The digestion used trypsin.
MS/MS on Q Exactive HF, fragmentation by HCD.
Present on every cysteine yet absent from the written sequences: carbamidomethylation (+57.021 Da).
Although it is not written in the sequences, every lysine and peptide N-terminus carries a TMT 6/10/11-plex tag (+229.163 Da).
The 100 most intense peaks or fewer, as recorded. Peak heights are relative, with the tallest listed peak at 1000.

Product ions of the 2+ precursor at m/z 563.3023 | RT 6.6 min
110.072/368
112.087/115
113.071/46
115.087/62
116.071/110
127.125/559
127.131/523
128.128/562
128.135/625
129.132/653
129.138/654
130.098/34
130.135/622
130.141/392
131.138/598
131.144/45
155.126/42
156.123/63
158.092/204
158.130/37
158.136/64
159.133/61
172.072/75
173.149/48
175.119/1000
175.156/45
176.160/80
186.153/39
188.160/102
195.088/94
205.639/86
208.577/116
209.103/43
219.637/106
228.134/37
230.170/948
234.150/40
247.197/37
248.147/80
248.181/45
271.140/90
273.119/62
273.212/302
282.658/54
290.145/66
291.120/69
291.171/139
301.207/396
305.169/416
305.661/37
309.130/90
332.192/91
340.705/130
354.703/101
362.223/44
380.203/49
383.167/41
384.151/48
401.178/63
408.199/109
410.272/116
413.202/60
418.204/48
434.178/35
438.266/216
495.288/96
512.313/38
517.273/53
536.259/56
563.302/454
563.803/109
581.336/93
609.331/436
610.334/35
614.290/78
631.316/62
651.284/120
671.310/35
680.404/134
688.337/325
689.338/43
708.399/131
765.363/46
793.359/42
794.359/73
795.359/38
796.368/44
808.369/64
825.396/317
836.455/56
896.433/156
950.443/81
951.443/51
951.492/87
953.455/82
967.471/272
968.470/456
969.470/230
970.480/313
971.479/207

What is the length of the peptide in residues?
Residues: 8.

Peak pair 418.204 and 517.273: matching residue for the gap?
Difference 99.069, in line with valine (V) (residue mass 99.068).

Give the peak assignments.
175.119,y1
230.170,cleaved tag
129.138,reporter
129.132,reporter
128.135,reporter
130.135,reporter
131.138,reporter
128.128,reporter
127.125,reporter
127.131,reporter
563.302,prec++
609.331,b4
305.169,b4++
301.207,b1
130.141,reporter
110.072,imm H
688.337,y6
825.396,y7
273.212,a1
438.266,b2
158.092,y1-NH3
680.404,a5
708.399,b5
410.272,a2
112.087,imm R-NH3
563.803,prec++ isotope
408.199,internal HGNV
354.703,b5++
495.288,b3
195.088,internal HG
581.336,a4
271.140,internal GNV
309.130,internal HGN
951.492,b7
614.290,y5-NH3
172.072,internal GN
290.145,y2
808.369,y7-NH3
401.178,y3-NH3
273.119,y2-NH3
631.316,y5
413.202,y7++
836.455,b6
517.273,y4
418.204,y3
131.144,reporter
689.338,y6 isotope
228.134,internal VQ
671.310,y6-NH3
610.334,b4 isotope

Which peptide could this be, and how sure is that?
AHGNVQDR
How sure: near certain
Not ruled out: none

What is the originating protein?
DNA damage-binding protein 1 (DDB1, Q16531), residues 104 to 111.

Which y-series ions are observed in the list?
y1, y2, y3, y4, y5, y6 and y7.

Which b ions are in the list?
b1, b2, b3, b4, b5, b6 and b7.

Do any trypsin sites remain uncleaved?
No.